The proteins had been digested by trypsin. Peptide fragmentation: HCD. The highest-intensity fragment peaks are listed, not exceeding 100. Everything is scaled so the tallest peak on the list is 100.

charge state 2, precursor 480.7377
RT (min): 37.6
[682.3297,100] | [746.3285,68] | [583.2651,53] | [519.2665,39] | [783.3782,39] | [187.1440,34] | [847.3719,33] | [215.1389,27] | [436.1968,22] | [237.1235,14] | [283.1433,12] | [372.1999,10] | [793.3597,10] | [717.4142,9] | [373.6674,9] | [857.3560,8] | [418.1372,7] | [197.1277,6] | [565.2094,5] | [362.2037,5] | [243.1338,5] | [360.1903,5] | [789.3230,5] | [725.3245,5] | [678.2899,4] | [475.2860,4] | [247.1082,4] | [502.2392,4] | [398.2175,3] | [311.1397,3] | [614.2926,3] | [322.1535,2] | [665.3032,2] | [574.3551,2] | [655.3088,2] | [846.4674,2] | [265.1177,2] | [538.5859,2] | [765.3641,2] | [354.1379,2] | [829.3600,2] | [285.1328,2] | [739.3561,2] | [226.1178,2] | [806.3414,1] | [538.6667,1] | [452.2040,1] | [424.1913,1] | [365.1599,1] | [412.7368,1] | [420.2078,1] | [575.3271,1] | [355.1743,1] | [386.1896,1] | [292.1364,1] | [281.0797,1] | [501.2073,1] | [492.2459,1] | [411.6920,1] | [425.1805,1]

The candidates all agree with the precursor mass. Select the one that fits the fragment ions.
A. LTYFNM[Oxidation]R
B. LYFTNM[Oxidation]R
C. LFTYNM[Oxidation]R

Candidate A: LTYFNM[Oxidation]R. In terms of matched b and y ions, the counts are 9 for A, 4 for B and 5 for C.

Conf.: 99%
Labelled peaks: 322.1535 (y2), 436.1968 (y3), 583.2651 (y4), 292.1364 (y4^2+), 746.3285 (y5), 373.6674 (y5^2+), 847.3719 (y6), 424.1913 (y6^2+), 215.1389 (b2), 372.1999 (y3-CH4SO), 519.2665 (y4-CH4SO), 682.3297 (y5-CH4SO), 783.3782 (y6-CH4SO), 829.3600 (y6-H2O), 197.1277 (b2-H2O), 360.1903 (b3-H2O), 187.1440 (a2), 237.1235 (internal-TY-CO), 247.1082 (internal-TY-H2O), 265.1177 (internal-TY), 283.1433 (internal-YF-CO), 311.1397 (internal-YF), 425.1805 (internal-YFN)